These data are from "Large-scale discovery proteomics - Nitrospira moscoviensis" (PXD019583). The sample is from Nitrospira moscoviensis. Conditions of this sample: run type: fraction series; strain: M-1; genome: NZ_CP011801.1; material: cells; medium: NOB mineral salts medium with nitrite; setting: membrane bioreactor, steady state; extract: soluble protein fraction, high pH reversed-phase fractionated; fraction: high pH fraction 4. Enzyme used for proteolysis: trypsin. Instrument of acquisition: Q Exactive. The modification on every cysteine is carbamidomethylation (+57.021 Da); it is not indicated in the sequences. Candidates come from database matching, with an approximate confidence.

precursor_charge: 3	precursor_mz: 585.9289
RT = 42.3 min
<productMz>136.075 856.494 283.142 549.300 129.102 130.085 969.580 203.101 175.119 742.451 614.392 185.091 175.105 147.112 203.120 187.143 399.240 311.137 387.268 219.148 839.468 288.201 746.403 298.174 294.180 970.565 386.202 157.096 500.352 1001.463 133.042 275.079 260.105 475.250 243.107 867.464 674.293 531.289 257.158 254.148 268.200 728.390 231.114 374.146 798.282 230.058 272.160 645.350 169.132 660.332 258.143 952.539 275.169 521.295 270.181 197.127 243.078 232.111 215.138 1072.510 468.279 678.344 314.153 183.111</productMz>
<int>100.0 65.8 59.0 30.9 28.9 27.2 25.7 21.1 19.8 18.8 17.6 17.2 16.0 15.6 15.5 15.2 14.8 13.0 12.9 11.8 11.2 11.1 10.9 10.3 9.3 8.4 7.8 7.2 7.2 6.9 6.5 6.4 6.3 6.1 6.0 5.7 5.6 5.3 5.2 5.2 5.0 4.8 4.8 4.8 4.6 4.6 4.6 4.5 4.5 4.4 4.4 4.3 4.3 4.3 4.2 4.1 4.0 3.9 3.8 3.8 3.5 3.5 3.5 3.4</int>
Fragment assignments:
147.112: y(1)
294.180: y(2)
549.300: y(5)
678.344: y(6)
1001.463: y(9)
1072.510: y(10)
311.137: b(2)
129.102: y(1)-H2O
130.085: y(1)-NH3
531.289: y(5)-H2O
660.332: y(6)-H2O
283.142: a(2)
243.107: int. NAG
374.146: int. VCN
133.042: imm. C(cam)
136.075: imm. Y
Suggested sequence: YFVCNAGEHEPGTFK, 99%
Chemical formula: C79H110N20O24S
Backbone bonds with an ion: 7 of 14
Probably mixed in: TTINQNLVIR, 2+, precursor 586.34. Ions: y(1) 175.119, b(2) 203.101, y(2) 288.201, y(3) 387.268, y(4) 500.352, y(5) 614.392, y(6) 742.451, y(7) 856.494, y(8) 969.580